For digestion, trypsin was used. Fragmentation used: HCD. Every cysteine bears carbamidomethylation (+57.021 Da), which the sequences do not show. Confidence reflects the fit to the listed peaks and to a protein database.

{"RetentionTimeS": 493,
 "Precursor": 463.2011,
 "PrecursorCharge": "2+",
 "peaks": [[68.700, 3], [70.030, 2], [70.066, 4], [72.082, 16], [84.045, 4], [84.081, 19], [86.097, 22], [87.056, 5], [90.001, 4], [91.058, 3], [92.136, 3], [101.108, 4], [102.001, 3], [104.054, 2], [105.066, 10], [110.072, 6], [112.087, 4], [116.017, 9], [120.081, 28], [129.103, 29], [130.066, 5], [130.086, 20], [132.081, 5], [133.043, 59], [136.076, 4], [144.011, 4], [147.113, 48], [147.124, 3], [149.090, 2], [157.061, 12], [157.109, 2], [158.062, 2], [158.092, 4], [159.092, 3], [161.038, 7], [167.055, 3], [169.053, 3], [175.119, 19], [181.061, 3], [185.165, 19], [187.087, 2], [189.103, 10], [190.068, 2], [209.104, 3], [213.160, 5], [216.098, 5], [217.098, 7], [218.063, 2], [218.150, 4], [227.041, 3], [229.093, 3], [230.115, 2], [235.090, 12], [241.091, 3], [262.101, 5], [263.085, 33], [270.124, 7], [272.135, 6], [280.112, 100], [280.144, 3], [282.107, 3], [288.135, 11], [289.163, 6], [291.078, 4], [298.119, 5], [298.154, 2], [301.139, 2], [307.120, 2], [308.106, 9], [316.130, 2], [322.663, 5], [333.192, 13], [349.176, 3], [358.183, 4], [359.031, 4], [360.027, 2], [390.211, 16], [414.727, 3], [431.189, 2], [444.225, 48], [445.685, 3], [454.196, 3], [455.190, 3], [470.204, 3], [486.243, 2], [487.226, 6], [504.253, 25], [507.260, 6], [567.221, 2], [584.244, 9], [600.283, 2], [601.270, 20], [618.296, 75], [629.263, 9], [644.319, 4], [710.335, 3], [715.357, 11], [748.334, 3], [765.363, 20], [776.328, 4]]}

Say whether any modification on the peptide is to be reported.
Modifications to report: none.

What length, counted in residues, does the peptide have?
Residue count: 7.

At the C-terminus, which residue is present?
Arginine, symbol R.

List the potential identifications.
CFNNTNR (high, 99%)

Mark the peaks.
87.056 [imm. N]; 112.087 [imm. R-NH3]; 120.081 [imm. F]; 133.043 [a1]; 157.109 [y1-H2O]; 158.092 [y1-NH3]; 175.119 [y1]; 216.098 [internal NT]; 229.093 [internal NN]; 272.135 [y2-NH3]; 280.112 [a2]; 289.163 [y2]; 301.139 [y5-NH3²⁺]; 308.106 [b2]; 390.211 [y3]; 454.196 [parent-H2O²⁺]; 486.243 [y4-H2O]; 487.226 [y4-NH3]; 504.253 [y4]; 600.283 [y5-H2O]; 601.270 [y5-NH3]; 618.296 [y5]; 748.334 [y6-NH3]; 765.363 [y6]

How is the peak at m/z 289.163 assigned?
m/z 289.163 is assigned as y2, that is, the last 2 residues (NR), charge 1+.